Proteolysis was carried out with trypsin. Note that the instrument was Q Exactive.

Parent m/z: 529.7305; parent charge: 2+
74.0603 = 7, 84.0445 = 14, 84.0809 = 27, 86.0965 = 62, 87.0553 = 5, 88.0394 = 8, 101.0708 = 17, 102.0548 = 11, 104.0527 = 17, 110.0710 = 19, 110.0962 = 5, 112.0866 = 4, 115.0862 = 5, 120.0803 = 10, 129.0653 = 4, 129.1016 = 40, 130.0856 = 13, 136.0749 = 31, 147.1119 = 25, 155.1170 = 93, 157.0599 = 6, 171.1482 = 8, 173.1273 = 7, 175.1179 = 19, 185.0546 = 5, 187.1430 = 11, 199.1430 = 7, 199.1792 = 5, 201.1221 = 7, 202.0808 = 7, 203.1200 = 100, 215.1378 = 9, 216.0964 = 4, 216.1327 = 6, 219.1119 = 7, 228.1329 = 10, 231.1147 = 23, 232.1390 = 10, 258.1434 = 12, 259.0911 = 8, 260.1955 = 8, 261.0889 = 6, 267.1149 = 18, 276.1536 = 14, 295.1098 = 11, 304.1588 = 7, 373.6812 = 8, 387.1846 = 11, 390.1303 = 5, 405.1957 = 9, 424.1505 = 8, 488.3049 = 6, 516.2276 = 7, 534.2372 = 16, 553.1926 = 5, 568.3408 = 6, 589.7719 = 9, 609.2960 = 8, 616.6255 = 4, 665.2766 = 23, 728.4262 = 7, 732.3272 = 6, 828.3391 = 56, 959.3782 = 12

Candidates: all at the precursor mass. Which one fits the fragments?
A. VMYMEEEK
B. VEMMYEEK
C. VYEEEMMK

Candidate A, VMYMEEEK.

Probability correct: 99%
Explained peaks: 84.0445 (imm E-H2O); 84.0809 (imm K-NH3); 102.0548 (imm E); 104.0527 (imm M); 129.1016 (y1-H2O); 130.0856 (y1-NH3); 136.0749 (imm Y); 147.1119 (y1); 203.1200 (a2); 231.1147 (b2); 258.1434 (y2-H2O); 276.1536 (y2); 387.1846 (y3-H2O); 390.1303 (int MEE); 405.1957 (y3); 424.1505 (int YME); 516.2276 (y4-H2O); 534.2372 (y4); 553.1926 (int YMEE); 665.2766 (y5); 828.3391 (y6); 959.3782 (y7)